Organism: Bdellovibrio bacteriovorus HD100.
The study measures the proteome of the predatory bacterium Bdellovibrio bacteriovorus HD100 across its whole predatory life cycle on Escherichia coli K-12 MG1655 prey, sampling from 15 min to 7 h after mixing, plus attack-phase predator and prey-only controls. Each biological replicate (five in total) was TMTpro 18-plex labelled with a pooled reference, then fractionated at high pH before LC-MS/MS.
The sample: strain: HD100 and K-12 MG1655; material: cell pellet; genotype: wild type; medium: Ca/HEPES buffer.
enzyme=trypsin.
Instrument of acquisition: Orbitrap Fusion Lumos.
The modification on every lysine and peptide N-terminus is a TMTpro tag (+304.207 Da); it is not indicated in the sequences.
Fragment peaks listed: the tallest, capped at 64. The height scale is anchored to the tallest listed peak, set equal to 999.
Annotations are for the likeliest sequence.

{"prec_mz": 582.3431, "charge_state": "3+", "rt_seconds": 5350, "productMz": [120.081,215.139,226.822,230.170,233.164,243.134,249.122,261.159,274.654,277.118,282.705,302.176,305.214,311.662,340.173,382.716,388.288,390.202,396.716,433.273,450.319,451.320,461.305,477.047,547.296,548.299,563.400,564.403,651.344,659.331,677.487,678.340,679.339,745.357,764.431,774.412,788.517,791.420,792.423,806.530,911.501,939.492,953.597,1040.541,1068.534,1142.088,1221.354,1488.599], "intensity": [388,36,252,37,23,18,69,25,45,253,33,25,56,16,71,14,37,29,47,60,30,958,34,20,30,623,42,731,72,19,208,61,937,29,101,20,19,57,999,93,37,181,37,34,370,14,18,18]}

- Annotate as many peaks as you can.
  451.320 [y1] | 564.403 [y2] | 282.705 [y2++] | 677.487 [y3] | 806.530 [y4] | 953.597 [y5] | 433.273 [b1] | 548.299 [b2] | 679.339 [b3] | 792.423 [b4] | 939.492 [b5] | 1068.534 [b6] | 788.517 [y4-H2O] | 774.412 [b4-H2O] | 651.344 [a3] | 764.431 [a4] | 911.501 [a5] | 1040.541 [a6] | 215.139 [internal EI-CO] | 233.164 [internal IF-CO] | 243.134 [internal EI] | 249.122 [internal FE-CO] | 261.159 [internal IF] | 277.118 [internal FE] | 390.202 [internal IFE] | 120.081 [imm F] | 305.214 [tag ion]

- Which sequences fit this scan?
  1. QDMIFEILK [99%]

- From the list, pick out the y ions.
  y1, y2, y3, y4 and y5.

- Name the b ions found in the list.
  b1, b2, b3, b4, b5 and b6.

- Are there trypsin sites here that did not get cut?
  No, none.

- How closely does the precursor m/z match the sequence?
  Calculation gives m/z 582.3436, hence an error of -0.9 ppm.